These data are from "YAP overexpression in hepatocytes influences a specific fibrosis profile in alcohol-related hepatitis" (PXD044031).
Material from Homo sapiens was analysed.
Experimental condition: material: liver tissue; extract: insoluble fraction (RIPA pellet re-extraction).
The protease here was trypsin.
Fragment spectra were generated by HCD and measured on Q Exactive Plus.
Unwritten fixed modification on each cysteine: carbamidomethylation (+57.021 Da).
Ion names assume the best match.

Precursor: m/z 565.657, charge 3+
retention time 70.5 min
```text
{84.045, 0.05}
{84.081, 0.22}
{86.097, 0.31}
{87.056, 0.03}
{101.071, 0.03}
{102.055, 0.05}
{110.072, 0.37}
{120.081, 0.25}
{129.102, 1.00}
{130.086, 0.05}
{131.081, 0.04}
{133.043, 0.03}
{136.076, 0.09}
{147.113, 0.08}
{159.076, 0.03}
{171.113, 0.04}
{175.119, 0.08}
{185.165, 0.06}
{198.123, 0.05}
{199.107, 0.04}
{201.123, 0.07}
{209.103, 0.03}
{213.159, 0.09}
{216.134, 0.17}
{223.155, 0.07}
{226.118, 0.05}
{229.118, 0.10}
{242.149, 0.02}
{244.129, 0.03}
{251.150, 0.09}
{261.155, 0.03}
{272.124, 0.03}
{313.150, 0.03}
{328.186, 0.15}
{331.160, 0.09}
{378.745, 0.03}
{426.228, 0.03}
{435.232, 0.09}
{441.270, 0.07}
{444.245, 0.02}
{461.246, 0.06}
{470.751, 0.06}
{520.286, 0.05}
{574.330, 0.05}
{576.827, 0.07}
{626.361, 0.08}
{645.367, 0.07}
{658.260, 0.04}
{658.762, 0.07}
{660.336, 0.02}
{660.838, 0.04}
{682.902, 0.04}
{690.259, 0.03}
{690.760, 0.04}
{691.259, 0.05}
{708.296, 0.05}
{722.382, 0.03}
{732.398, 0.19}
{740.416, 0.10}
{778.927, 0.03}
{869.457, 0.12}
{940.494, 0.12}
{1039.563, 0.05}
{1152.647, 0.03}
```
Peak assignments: 175.119 is y1, 461.246 is y4, 574.330 is y5, 645.367 is y6, 732.398 is y7, 869.457 is y8, 435.232 is y8 2+, 940.494 is y9, 470.751 is y9 2+, 1039.563 is y10, 520.286 is y10 2+, 1152.647 is y11, 576.827 is y11 2+, 626.361 is y12 2+, 682.902 is y13 2+, 740.416 is y14 2+, 216.134 is b2, 331.160 is b3, 444.245 is b4, 198.123 is b2-H2O, 199.107 is b2-NH3, 313.150 is b3-H2O, 131.081 is int. SA-CO, 159.076 is int. SA, 171.113 is int. VA, 185.165 is int. IV-CO, 201.123 is int. DI-CO, 209.103 is int. AH, 213.159 is int. IV, 229.118 is int. DI, 242.149 is int. ALG, 244.129 is int. KD, 328.186 is int. DIV, 441.270 is int. DIVL, 84.045 is imm(Q-NH3), 84.081 is imm(K-NH3), 86.097 is imm(L/I), 101.071 is imm(Q), 110.072 is imm(H)
Peptide candidates:
  SKDIVLVAHSALGTQR: secure
PTMs: none
Formula: C73H127N23O23
Bond coverage: 12 of 15
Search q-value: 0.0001
Neutral mass: 1693.949 Da
Residues the ladder does not order: S1-K2, G13-Q15